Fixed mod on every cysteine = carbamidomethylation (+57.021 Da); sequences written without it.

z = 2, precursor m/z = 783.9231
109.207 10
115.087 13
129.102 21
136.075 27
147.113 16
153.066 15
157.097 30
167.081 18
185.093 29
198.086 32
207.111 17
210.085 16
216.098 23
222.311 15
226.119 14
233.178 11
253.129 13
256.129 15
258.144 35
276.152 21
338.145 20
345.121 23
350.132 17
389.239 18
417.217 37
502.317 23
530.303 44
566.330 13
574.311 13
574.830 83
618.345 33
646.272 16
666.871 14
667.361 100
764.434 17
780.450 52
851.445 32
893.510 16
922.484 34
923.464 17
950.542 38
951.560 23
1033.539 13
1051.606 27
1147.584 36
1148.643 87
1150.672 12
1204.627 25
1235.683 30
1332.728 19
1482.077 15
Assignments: 417.217 (y4), 530.303 (y5 +I), 667.361 (y6 +H), 780.450 (y7 +L), 950.542 (y9 +GL), 1051.606 (y10 +T), 1148.643 (y11 +P), 574.830 (y11++), 1235.683 (y12 +S), 618.345 (y12++), 1332.728 (y13 +P), 666.871 (y13++), 207.111 (a2), 157.097 (internal-PS-CO), 167.081 (internal-PS-H2O), 185.093 (internal-PS), 256.129 (internal-APS), 136.075 (immonium Y)
ID: YAPSPTGLLHIGNAR - confident, 99%
Modifications: none | Theoretical neutral mass: 1565.8314 Da | Error: +0.1 ppm | Explained intensity: 52% | Bond coverage: 9 of 14 | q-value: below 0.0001 | Source protein: Glutamate--tRNA ligase (gltX, Q04IA3) | Residues: 9-23 | Species: Streptococcus pneumoniae | Order not shown by the fragments: Y1-A2, G7-L8, G12-R15
Probable second peptide in the scan: AGSM(ox)GPQASFDLLEK (2+, m/z 783.88): 147.113 (y1), 216.098 (b3), 389.239 (y3), 851.445 (y7), 922.484 (y8)

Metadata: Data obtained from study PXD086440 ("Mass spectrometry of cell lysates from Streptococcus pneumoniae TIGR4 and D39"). The study's record names Streptococcus pneumoniae TIGR4 and Streptococcus pneumoniae D39. Digestion: trypsin. Acquisition was done on Q Exactive HF.